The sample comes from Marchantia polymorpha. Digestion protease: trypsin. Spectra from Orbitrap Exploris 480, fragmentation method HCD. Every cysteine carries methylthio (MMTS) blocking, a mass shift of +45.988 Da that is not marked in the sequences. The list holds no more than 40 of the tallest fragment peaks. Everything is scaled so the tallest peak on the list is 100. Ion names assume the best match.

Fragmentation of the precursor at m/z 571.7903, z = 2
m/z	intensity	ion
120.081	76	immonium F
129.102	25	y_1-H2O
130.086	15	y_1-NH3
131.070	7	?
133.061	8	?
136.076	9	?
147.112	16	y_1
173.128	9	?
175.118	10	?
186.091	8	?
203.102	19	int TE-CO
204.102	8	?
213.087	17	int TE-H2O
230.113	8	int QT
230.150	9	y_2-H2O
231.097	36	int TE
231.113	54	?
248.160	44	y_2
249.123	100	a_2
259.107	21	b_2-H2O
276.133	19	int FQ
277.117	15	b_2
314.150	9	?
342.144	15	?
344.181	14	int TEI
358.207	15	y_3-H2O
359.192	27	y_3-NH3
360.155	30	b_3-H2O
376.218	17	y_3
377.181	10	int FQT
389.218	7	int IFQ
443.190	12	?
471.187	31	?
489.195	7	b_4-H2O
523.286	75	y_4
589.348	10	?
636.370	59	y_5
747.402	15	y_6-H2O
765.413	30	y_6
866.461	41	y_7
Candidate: EFTEIFQTK (confident)
Mods: none | Elemental formula: C53H79N11O17 | Calculated monoisotopic mass: 1141.5655 Da | Mass error: +0.4 ppm | Explained intensity: 80% | Precursor neutral mass: 1141.566 Da